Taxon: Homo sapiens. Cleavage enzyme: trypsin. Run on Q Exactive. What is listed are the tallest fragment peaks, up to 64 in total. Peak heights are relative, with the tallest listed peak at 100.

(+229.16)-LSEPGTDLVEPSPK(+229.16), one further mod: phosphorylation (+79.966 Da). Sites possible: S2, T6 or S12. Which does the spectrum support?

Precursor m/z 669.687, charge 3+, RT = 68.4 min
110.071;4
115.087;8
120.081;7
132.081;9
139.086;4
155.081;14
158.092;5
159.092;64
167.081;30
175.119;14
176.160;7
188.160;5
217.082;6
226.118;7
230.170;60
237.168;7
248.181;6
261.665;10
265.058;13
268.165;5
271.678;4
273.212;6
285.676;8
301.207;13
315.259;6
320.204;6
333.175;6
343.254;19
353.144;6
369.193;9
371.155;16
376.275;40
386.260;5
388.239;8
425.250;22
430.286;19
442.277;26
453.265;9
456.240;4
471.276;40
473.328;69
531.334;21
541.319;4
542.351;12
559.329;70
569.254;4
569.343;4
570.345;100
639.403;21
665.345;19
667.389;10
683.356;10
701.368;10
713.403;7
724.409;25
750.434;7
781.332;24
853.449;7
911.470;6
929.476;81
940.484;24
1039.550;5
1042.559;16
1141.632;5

Putting the modification on S12 matches y4^2+ at 369.193, b7 at 929.476 and b8 at 1042.559; putting it on T6 does not. The site that agrees with b2 at 430.286, b3 at 559.329 and b7 at 929.476 is S12 and not S2. Answer: S12 ((+229.16)-LSEPGTDLVEPS(+79.97)PK(+229.16)).

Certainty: confident
Marked peaks: tag ion 230.170; y2^2+ 237.168; y3-H3PO4^2+ 271.678; a1 315.259; y4-H3PO4^2+ 320.204; b1 343.254; y4^2+ 369.193; int(SEPG) 371.155; y1 376.275; b2 430.286; y2 473.328; a3 531.334; b3-H2O 541.319; y3-H3PO4 542.351; b3 559.329; y4-H3PO4 639.403; b5 713.403; b7-H2O 911.470; b7 929.476; b8 1042.559; b9 1141.632